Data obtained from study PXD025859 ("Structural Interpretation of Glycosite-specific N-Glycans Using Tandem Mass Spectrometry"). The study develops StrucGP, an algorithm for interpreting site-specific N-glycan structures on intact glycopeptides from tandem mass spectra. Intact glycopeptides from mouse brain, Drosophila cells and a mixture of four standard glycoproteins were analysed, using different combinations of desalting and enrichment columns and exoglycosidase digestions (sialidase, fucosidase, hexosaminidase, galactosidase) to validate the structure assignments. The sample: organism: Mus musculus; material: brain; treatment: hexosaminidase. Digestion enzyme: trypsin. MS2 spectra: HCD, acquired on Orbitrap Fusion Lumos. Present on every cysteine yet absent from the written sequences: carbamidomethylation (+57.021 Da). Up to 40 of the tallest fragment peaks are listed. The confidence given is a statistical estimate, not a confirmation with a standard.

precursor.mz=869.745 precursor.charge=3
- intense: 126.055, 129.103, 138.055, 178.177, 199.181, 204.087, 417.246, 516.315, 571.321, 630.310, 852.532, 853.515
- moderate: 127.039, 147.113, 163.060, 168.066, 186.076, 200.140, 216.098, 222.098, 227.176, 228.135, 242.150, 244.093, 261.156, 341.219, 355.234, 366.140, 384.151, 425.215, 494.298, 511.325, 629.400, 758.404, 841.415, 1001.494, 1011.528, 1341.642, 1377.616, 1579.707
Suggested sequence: IINLDNESQTTSSSN[Deamidated]NEKPEQEK as its M+1 isotope (confidence 85%)
Mods: deamidation on N15 | Theoretical neutral mass: 2605.1991 Da | Protein match: WD repeat-containing protein 48 (Wdr48, Q8BH57) | Protein positions: 604-626 | Species: Mus musculus | Observed mass: 2606.213 Da (M+1 peak)
Peaks accounted for: {"129.103": "y1-H2O", "147.113": "y1", "199.181": "a2", "227.176": "b2", "341.219": "b3", "630.310": "y5", "758.404": "y6", "1001.494": "y8", "1377.616": "y12", "1579.707": "y14"}